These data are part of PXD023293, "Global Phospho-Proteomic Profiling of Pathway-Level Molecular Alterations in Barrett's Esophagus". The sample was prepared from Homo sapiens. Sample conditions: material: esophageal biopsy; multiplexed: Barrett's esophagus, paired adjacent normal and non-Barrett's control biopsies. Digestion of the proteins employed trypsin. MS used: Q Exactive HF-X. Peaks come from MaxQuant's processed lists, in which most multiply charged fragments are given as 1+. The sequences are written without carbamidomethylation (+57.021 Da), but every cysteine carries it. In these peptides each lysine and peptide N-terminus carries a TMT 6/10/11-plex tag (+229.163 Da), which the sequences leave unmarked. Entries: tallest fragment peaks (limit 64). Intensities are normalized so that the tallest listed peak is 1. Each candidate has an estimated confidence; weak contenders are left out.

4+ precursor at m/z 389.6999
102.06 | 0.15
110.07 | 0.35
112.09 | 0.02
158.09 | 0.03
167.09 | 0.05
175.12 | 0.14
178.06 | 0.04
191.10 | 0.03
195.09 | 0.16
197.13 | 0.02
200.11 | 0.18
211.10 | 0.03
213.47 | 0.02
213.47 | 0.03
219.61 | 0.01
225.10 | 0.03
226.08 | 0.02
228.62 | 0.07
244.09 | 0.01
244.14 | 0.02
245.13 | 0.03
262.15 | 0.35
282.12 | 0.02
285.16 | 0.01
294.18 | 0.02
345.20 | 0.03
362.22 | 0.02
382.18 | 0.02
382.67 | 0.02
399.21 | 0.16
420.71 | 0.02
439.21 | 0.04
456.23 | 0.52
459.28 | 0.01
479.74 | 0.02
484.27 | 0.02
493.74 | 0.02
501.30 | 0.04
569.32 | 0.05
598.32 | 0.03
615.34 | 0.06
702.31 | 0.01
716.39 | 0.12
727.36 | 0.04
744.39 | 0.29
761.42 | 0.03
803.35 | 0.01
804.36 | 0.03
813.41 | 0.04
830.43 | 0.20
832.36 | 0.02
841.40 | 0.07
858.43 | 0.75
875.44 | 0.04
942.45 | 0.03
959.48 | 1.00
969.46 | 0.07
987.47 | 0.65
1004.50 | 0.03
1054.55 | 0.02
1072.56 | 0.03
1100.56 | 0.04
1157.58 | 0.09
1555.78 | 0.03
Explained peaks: a6 = 959.48 | b5 = 858.43 | b6 = 987.47 | y4 = 456.23 | imm. H = 110.07 | y2 = 262.15 | b4 = 744.39 | a5 = 830.43 | y3++ = 200.11 | y3 = 399.21 | internal GH = 195.09 | imm. E = 102.06 | y1 = 175.12 | a4 = 716.39 | b8 = 1157.58 | y4++ = 228.62 | b6-H2O = 969.46 | b5-NH3 = 841.40 | b3 = 615.34 | y5 = 569.32 | internal GH-CO = 167.09 | y4-NH3 = 439.21 | b4-NH3 = 727.36 | b7 = 1100.56 | b2 = 501.30 | precursor = 1555.78 | y1-NH3 = 158.09 | y3-H2O++ = 191.10 | b1 = 345.20 | a7 = 1072.56 | b3-NH3 = 598.32 | y2-NH3 = 245.13 | internal HS = 225.10 | imm. R-NH3 = 112.09 | y2-H2O = 244.14 | y3-NH3 = 382.18 | internal GHS = 282.12 | b2-NH3 = 484.27 | internal NE-H2O = 226.08 | b5-H2O++ = 420.71 | y5++ = 285.16 | internal NE = 244.09 | y4-H2O++ = 219.61
Likeliest peptide: DRNENEIGHSR (99%)
PTMs: only the fixed ones
Calculated mass: 1554.7702 Da
Precursor error: +0.2 ppm
Explained intensity: 92%
Backbone bonds with an ion: 10 of 10
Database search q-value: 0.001
Source protein: Sideroflexin-2 (SFXN2, Q96NB2)
Location: 208-218
Measured neutral mass: 1554.770 Da
Order taken from the database: none